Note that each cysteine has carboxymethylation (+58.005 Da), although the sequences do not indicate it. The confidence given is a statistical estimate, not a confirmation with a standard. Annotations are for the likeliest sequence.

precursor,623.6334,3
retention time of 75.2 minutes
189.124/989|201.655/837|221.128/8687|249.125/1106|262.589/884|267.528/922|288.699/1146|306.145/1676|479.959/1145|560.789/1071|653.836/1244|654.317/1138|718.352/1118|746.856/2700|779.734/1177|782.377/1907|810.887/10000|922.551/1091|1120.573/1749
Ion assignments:
1120.57	y9
560.79	y9^2
653.84	y11^2
718.35	y12^2
746.86	y13^2
782.38	y14^2
810.89	y15^2
249.13	b2
306.15	b3
221.13	a2
Hits:
- TFGAGEADCGLRPLFEK, probability 90%
Modifications: only the fixed ones; Monoisotopic mass: 1867.8774 Da; Matched intensity: 77%; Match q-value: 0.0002; Protein's organism: Bos taurus

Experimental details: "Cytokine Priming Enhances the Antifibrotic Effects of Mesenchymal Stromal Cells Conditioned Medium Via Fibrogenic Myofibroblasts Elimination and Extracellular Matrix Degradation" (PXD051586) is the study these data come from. The sample was sourced from Homo sapiens. Experimental condition: strain: adipose-derived mesenchymal stromal cells; material: conditioned medium; treatment: none (resting); extract: proteins retained on 3 kDa filter. Peptides were generated by digestion with trypsin. The instrument was Orbitrap Fusion.